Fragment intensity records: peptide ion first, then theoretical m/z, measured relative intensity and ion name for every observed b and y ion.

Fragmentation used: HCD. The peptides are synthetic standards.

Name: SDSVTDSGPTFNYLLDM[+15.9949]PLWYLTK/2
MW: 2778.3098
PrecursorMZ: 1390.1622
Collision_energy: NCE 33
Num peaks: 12
147.11 579 y(1)
203.07 354 b(2)
248.16 553 y(2)
290.10 379 b(3)
361.24 436 y(3)
524.31 758 y(4)
710.39 611 y(5)
920.52 999 y(7)
1067.56 171 y(8)
1182.59 317 y(9)
1295.67 227 y(10)
1408.75 208 y(11)

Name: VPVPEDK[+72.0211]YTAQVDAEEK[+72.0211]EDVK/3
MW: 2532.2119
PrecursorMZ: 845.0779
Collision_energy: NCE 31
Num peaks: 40
147.11 386 y(1)
197.13 347 b(2)
246.18 238 y(2)
296.20 250 b(3)
345.69 16 y(5)++
361.21 226 y(3)
393.25 12 b(4)
410.21 30 y(6)++
419.22 94 b(7)++
474.73 33 y(7)++
490.25 309 y(4)
500.75 25 b(8)++
522.29 7 b(5)
551.28 183 b(9)++
567.76 9 y(9)++
586.80 60 b(10)++
617.30 24 y(10)++
637.32 97 b(6)
681.33 26 y(11)++
690.37 274 y(5)
700.36 89 b(12)++
716.84 18 y(12)++
819.41 439 y(6)
837.44 307 b(7)
857.91 22 b(15)++
948.45 281 y(7)
1000.50 279 b(8)
1006.47 48 y(16)++
1019.49 340 y(8)
1101.55 130 b(9)
1119.52 6 y(18)++
1134.52 999 y(9)
1172.58 158 b(10)
1233.58 306 y(10)
1300.64 104 b(11)
1361.64 59 y(11)
1399.71 5 b(12)
1432.68 41 y(12)
1514.74 9 b(13)
1843.86 3 b(16)

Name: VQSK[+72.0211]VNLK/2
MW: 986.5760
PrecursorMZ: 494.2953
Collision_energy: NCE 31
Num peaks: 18
147.11 256 y(1)
228.13 275 b(2)
237.16 6 y(4)++
258.14 14 b(4)++
260.20 99 y(2)
315.17 40 b(3)
337.22 25 y(5)++
364.70 2 b(6)++
374.24 155 y(3)
380.73 23 y(6)++
444.76 75 y(7)++
473.31 97 y(4)
515.28 33 b(4)
614.35 74 b(5)
673.42 155 y(5)
728.39 3 b(6)
760.46 999 y(6)
888.51 107 y(7)

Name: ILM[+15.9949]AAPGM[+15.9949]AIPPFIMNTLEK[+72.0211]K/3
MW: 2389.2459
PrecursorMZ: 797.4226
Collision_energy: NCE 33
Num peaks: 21
147.11 192 y(1)
227.18 113 b(2)
347.23 372 y(2)
374.21 95 b(3)
445.25 150 b(4)
476.27 115 y(3)
516.29 378 b(5)
589.36 69 y(4)
646.85 116 y(10)++
670.36 302 b(7)
690.40 61 y(5)
695.38 999 y(11)++
804.45 152 y(6)
817.39 145 b(8)
888.43 280 b(9)
935.49 231 y(7)
1048.57 134 y(8)
1195.62 74 b(12)
1195.64 74 y(9)
1292.69 227 y(10)
1389.74 963 y(11)

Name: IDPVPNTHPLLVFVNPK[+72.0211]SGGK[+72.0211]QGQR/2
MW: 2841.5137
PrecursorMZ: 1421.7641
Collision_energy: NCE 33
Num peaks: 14
175.12 142 y(1)
326.17 150 b(3)
488.26 107 y(4)
874.44 130 b(8)
889.45 181 y(8)
1186.62 603 y(10)
1209.65 613 y(21)++
1300.66 432 y(11)
1307.71 300 y(23)++
1399.73 189 y(12)
1546.80 502 y(13)
1645.87 361 y(14)
1758.95 153 y(15)
1969.09 999 y(17)

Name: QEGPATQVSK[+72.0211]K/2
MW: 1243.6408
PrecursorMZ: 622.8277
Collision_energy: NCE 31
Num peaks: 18
147.11 999 y(1)
258.11 177 b(2)
315.13 128 b(3)
331.20 5 y(5)++
347.23 189 y(2)
412.18 44 b(4)
417.24 39 y(7)++
434.26 365 y(3)
465.77 115 y(8)++
483.22 11 b(5)
494.28 158 y(9)++
533.33 227 y(4)
584.27 55 b(6)
661.39 124 y(5)
762.44 186 y(6)
833.47 92 y(7)
930.53 124 y(8)
987.55 446 y(9)

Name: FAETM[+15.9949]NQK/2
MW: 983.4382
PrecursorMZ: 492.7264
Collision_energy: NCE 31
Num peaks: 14
147.11 104 y(1)
219.11 954 b(2)
275.17 92 y(2)
319.15 33 y(5)++
348.16 80 b(3)
383.67 14 y(6)++
389.21 150 y(3)
419.19 78 y(7)++
449.20 42 b(4)
536.25 159 y(4)
637.30 568 y(5)
710.28 12 b(6)
766.34 999 y(6)
837.38 725 y(7)

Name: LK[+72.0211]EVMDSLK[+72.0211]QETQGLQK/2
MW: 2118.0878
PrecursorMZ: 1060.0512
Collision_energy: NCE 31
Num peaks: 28
147.11 260 y(1)
275.17 157 y(2)
314.21 999 b(2)
388.26 41 y(3)
443.25 818 b(3)
445.28 274 y(4)
542.32 529 b(4)
573.34 115 y(5)
666.36 73 y(11)++
673.36 152 b(5)
674.38 331 y(6)
723.36 89 b(11)++
788.39 124 b(6)
803.43 323 y(7)
866.43 74 b(14)++
931.48 329 y(8)
988.50 54 b(8)
1003.51 13 y(16)++
1131.60 353 y(9)
1188.62 15 b(9)
1244.68 215 y(10)
1316.68 22 b(10)
1331.72 362 y(11)
1446.74 343 y(12)
1546.77 11 b(12)
1577.78 227 y(13)
1676.85 103 y(14)
1805.89 150 y(15)

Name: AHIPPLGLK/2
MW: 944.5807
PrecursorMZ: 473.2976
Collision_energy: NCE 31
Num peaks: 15
147.11 430 y(1)
209.10 959 b(2)
260.20 73 y(2)
315.19 31 b(6)++
317.22 60 y(3)
322.19 388 b(3)
419.24 36 b(4)
430.30 52 y(4)
437.78 136 y(8)++
516.29 207 b(5)
527.36 71 y(5)
624.41 999 y(6)
686.40 49 b(7)
737.49 186 y(7)
799.48 62 b(8)

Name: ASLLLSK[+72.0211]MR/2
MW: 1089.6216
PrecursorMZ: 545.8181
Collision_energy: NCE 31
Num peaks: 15
159.08 88 b(2)
175.12 274 y(1)
272.16 345 b(3)
297.16 6 y(4)++
306.16 91 y(2)
353.70 8 y(5)++
385.24 193 b(4)
498.33 14 b(5)
506.28 131 y(3)
510.30 6 y(8)++
593.31 704 y(4)
706.39 999 y(5)
819.48 474 y(6)
932.56 86 y(7)
1019.59 19 y(8)